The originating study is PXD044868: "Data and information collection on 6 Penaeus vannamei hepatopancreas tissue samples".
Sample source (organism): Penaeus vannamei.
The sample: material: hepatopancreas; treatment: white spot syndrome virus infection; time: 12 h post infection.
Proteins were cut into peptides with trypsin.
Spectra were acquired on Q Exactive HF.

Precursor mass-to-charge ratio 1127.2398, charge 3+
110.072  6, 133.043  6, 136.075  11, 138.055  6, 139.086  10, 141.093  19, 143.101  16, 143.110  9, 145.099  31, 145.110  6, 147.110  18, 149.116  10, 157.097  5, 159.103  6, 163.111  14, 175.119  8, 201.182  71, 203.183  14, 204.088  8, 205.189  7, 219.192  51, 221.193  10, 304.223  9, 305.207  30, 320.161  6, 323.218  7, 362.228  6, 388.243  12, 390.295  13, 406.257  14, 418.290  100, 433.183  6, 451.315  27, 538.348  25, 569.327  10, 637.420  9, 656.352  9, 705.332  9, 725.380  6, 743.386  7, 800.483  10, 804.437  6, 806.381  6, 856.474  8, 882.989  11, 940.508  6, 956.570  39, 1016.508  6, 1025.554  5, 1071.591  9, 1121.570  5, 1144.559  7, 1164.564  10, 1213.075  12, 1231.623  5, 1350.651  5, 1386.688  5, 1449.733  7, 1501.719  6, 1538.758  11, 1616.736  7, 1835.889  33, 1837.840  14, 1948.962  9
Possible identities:
1. (+304.21)-TYSSLC(+57.02)QLEDDK(+304.21)TC(+57.02)NGVYVSK(+304.21)	very strong, 99%
Mods: an iTRAQ 8-plex tag on the N-terminus, carbamidomethylation on C6, an iTRAQ 8-plex tag on K12, carbamidomethylation on C14 and an iTRAQ 8-plex tag on K21; Elemental formula: C124[13C]21H235N36[15N]3O48S2; Share of listed intensity explained: 25%; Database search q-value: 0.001; Order not fixed by the main ion series: L8-E9, K12-N15, G16-V17
Assigned peaks: y1 +K(+304.21) = 451.315; y2 +S = 538.348; y3 +V = 637.420; y4 +Y = 800.483; y6 +GV = 956.570; b1 +(+304.21)-T = 406.257; b2 +Y = 569.327; b3 +S = 656.352; b4 +S = 743.386; b5 +L = 856.474; b6 +C(+57.02) = 1016.508; b7 +Q = 1144.559; b9 +LE = 1386.688; b10 +D = 1501.719; b11 +D = 1616.736; b4-H2O = 725.380; precursor-NH3³⁺ = 1121.570; internal GVY = 320.161; immonium C(cam) = 133.043; immonium Y = 136.075